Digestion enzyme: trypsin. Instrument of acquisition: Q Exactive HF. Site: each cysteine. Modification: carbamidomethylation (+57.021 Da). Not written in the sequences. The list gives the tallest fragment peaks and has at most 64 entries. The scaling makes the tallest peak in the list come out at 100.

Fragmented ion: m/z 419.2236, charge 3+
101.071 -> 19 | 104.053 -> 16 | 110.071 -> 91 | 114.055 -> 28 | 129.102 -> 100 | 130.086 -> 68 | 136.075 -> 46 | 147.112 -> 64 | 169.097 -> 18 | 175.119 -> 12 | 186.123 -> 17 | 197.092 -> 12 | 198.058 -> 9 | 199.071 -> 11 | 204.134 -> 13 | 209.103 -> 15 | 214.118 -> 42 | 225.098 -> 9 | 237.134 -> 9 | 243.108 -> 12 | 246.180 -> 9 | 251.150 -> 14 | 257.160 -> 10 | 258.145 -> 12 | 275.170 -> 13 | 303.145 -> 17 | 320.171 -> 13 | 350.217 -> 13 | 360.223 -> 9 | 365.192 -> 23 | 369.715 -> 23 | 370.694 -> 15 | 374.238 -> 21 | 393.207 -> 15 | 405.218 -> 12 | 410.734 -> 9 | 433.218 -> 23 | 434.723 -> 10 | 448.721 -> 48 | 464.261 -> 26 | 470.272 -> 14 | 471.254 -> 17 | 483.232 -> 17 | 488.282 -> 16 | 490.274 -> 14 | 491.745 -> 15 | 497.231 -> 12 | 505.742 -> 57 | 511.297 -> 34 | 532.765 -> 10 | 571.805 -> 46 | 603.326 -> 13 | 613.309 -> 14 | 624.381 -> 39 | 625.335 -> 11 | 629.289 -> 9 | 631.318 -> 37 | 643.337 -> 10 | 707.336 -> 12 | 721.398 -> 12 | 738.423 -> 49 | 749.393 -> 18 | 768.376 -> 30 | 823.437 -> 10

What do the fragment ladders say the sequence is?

The precursor has m/z 419.2236 and charge 3+, which gives a neutral mass of 1254.649 Da.

y ions, from the C-terminus, starting at water plus a proton (19.018):
y1 147.112: +128.094 = K
y2 246.180: +99.068 = V
y3 360.223: +114.043 = N
y4 488.282: +128.059 = Q
y5 625.335: +137.053 = H
y7 823.437: +198.102 = a gap that could be P + T
From: last y ion; to: whole peptide (MH+); difference: 432.22 = unidentified residues

b series, read from the N-terminus, beginning at a proton (1.007):
b1 114.055: +113.048 = A with the terminal +42.01
b3 433.218: +319.163 = a gap that could be R + Y
b5 631.318: +198.100 = a gap that could be P + T
b6 768.376: +137.058 = H

That gives [+42.0106]-A(319.163 Da)(198.100 Da)HQNVK; these steps do not settle the rest.

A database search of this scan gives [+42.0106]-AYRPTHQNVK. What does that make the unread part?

319.163 = YR (calculated 319.164)
198.100 = PT (calculated 198.100)
Calculated mass 1254.647 Da; observed 1254.649 Da.

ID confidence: 0.99
What each peak is: y1 = 147.112, y2 = 246.180, y3 = 360.223, y4 = 488.282, y5 = 625.335, y7 = 823.437, y8++ = 490.274, y9++ = 571.805, b1 = 114.055, b3 = 433.218, b5 = 631.318, b6 = 768.376, b7++ = 448.721, b8++ = 505.742, y1-H2O = 129.102, y1-NH3 = 130.086, y4-H2O = 470.272, y4-NH3 = 471.254, b5-H2O = 613.309, b8-NH3++ = 497.231, a5 = 603.326, int QN = 243.108, int YR = 320.171, imm Q = 101.071, imm H = 110.071, imm Y = 136.075
Looks chimeric with: VNLHVQK/2 at m/z 419.25, with b2 = 214.118, y2 = 275.170, y3 = 374.238, b4 = 464.261, y4 = 511.297, y5 = 624.381, y6 = 738.423